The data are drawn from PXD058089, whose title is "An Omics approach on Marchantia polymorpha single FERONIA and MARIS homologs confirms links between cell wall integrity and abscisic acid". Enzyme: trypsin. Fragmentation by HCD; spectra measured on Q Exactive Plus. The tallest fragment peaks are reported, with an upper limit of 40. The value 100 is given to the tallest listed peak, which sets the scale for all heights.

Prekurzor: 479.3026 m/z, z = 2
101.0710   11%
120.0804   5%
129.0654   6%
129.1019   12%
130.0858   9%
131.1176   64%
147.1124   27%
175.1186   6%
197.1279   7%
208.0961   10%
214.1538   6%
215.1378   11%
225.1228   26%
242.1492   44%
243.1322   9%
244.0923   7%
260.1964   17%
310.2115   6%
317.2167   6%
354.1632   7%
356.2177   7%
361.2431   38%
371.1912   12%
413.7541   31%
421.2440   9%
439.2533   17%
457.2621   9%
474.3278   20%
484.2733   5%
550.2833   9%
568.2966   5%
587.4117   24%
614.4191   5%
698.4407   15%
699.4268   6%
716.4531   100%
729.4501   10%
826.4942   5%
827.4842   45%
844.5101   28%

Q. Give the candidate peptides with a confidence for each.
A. LQELLTLK [99%]

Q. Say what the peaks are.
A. y6 (716.4531), y7-17 (827.4842), b2 (242.1492), y3 (361.2431), y7-18^2 (413.7541), y7 (844.5101), y1 (147.1124), b2-17 (225.1228), y5 (587.4117), y4 (474.3278), y2 (260.1964), y6-18 (698.4407), y1-18 (129.1019), b3 (371.1912), LT internal (215.1378), immonium Q (101.0710), EL internal (243.1322), ELLT internal (457.2621), y1-17 (130.0858), ELL internal (356.2177), LT-18 internal (197.1279), b3-17 (354.1632), a2 (214.1538), y6-17 (699.4268), y7-18 (826.4942), b4 (484.2733)

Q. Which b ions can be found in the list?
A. b2, b3 and b4.

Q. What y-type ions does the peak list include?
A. y1, y2, y3, y4, y5, y6 and y7.

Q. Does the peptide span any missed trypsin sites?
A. No, none.